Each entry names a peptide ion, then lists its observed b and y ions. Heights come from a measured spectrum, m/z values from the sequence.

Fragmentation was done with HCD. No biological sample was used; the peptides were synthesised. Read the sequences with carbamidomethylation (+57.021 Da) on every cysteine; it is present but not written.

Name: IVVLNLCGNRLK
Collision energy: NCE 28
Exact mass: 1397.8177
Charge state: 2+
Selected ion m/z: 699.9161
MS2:
• 147.113  294 "y1"
• 213.160  823 "b2"
• 260.197  118 "y2"
• 312.228  588 "b3"
• 425.312  118 "b4"
• 487.764  59 "y8++"
• 539.355  118 "b5"
• 544.306  411 "y9++"
• 570.321  118 "b10++"
• 587.362  176 "y5"
• 593.840  999 "y10++"
• 643.374  353 "y11++"
• 747.393  470 "y6"
• 860.477  235 "y7"
• 974.520  823 "y8"
• 1087.604  411 "y9"
• 1186.672  470 "y10"
• 1252.719  59 "b11"
$$$$

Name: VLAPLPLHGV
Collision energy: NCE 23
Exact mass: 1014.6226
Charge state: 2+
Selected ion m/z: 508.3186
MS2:
• 213.160  999 "b2"
• 284.197  490 "b3"
• 312.167  40 "y3"
• 318.197  20 "y6++"
• 366.724  729 "y7++"
• 381.250  10 "b4"
• 402.242  809 "y8++"
• 458.784  20 "y9++"
• 494.334  20 "b5"
• 522.303  320 "y5"
• 635.388  60 "y6"
• 732.440  839 "y7"
• 803.477  519 "y8"
• 916.561  30 "y9"
$$$$

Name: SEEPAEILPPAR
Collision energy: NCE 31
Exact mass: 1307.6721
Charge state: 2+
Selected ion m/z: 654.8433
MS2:
• 175.119  40 "y1"
• 217.082  330 "b2"
• 343.209  50 "y3"
• 346.124  90 "b3"
• 440.262  999 "y4"
• 443.177  20 "b4"
• 482.285  250 "y9++"
• 514.214  30 "b5"
• 553.346  400 "y5"
• 643.257  50 "b6"
• 666.430  290 "y6"
• 756.341  60 "b7"
• 795.472  240 "y7"
• 866.509  160 "y8"
• 869.425  30 "b8"
• 963.562  549 "y9"
• 1092.605  80 "y10"
$$$$

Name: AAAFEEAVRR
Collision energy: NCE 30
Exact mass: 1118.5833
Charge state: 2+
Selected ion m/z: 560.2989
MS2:
• 143.081  290 "b2"
• 175.119  999 "y1"
• 214.119  320 "b3"
• 315.688  310 "y5++"
• 331.220  30 "y2"
• 361.187  90 "b4"
• 380.209  50 "y6++"
• 430.288  40 "y3"
• 453.743  250 "y7++"
• 489.262  410 "y8++"
• 490.230  70 "b5"
• 501.326  160 "y4"
• 524.780  120 "y9++"
• 619.272  50 "b6"
• 630.368  130 "y5"
• 759.411  110 "y6"
• 906.479  100 "y7"
• 945.479  310 "b9"
• 977.516  50 "y8"
$$$$

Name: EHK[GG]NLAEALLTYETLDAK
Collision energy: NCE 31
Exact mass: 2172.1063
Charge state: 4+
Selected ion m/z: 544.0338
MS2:
• 147.113  200 "y1"
• 218.150  480 "y2"
• 267.109  60 "b2"
• 333.177  330 "y3"
• 368.690  40 "b5++"
• 404.209  80 "b6++"
• 420.211  130 "y7++"
• 446.261  270 "y4"
• 468.730  130 "b7++"
• 470.735  40 "y8++"
• 504.249  729 "b8++"
• 547.309  999 "y5"
• 560.791  649 "b9++"
• 617.333  200 "b10++"
• 667.857  200 "b11++"
• 676.351  949 "y6"
• 736.374  60 "b5"
• 807.411  100 "b6"
• 839.415  599 "y7"
• 936.453  110 "b7"
• 940.462  350 "y8"
• 1007.490  250 "b8"
• 1053.546  50 "y9"
• 1120.575  170 "b9"
$$$$

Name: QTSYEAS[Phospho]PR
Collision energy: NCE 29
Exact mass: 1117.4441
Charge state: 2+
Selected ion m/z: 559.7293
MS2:
• 175.119  170 "y1"
• 230.114  260 "b2"
• 272.172  999 "y2"
• 401.660  140 "y6++"
• 439.170  120 "y3"
• 445.176  110 "y7++"
• 510.207  180 "y4"
• 639.250  370 "y5"
• 802.313  190 "y6"
• 889.345  390 "y7"
• 990.393  100 "y8"
$$$$